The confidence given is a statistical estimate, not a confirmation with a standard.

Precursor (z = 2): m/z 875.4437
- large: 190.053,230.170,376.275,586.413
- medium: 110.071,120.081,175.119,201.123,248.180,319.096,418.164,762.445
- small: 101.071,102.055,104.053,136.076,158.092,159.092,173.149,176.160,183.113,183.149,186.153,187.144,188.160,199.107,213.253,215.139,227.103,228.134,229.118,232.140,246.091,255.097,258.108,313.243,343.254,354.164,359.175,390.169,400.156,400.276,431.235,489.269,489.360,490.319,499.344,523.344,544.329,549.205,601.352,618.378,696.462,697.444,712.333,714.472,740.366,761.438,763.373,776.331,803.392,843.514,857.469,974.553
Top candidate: (+42.01)-M(+15.99)EVMNLMEQPIK(+229.16)
Conf.: high, 99%
Modifications: acetylation on the N-terminus, oxidation on M1 and a TMT 6/10/11-plex tag on K12
Calculated mass: 1748.8714 Da
Error: +0.8 ppm
Explained intensity: 64%
Backbone bonds with an ion: 10 of 11
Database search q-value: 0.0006
Protein: Junction plakoglobin (JUP, P14923)
Taxon: Homo sapiens
Order taken from the database: N5-L6
Peaks accounted for:
immonium Q	101.07
immonium E	102.06
immonium M	104.05
b1	190.05
internal EV-28	201.12
internal NL	228.13
internal EV	229.12
intact tag	230.17
internal MN	246.09
b2-64	255.10
internal EQ	258.11
b2	319.10
b3-64	354.16
internal MNL	359.18
y1	376.28
a3	390.17
b3-18	400.16
b3	418.16
y2	489.36
b4	549.21
y3	586.41
y4-18	696.46
y4-17	697.44
b6-64	712.33
y4	714.47
b6	776.33
y5	843.51
y6	974.55

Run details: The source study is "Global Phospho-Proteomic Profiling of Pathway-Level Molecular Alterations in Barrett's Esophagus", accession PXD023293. The sample was prepared from Homo sapiens. Conditions of this sample: material: esophageal biopsy; multiplexed: Barrett's esophagus, paired adjacent normal and non-Barrett's control biopsies. Digestion protease: trypsin. The spectra were recorded on Q Exactive HF-X. Where isotope peaks gave a fragment's charge, it was converted to its singly charged m/z.